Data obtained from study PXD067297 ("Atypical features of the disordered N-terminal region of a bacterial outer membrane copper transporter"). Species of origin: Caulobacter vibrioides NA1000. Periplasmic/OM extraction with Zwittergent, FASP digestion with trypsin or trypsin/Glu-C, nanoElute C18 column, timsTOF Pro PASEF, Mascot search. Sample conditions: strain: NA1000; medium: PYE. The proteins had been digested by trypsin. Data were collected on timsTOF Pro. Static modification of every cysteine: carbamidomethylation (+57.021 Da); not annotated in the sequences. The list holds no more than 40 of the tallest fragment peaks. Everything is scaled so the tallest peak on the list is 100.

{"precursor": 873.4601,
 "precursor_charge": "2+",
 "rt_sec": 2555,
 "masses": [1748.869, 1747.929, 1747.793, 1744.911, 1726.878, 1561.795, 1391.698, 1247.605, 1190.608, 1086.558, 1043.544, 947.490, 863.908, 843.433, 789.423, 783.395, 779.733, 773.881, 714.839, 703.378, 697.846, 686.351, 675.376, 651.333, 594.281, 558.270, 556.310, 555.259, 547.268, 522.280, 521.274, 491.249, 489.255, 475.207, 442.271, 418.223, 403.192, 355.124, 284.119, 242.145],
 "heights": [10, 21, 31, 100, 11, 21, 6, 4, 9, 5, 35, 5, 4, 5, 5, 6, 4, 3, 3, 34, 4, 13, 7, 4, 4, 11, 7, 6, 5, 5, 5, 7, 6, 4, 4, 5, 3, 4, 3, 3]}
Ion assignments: y10 at 1043.544; b7 at 703.378; y15 at 1561.795; b7-NH3 at 686.351; y11 at 1190.608; b6 at 556.310; b8-NH3 at 783.395; y13 at 1391.698; y10^2+ at 522.280; y4 at 418.223; y5 at 547.268; b11 at 1086.558; b5 at 442.271
Best match: AIGLSNFPSAQLEEAAK
Conf.: 99%
Modified residues: none
Elemental formula: C77H124N20O26
Mass error: +3.5 ppm
Matched intensity: 36%
Cleavages seen: 8 of 16
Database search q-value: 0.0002
Protein match: 2,5-diketo-D-gluconic acid reductase (CCNA_03541, A0A0H3CDD0)
Position in protein: 135-151
Stretches of unproven order: A1-I2, G3-L4, P8-Q11, E14-K17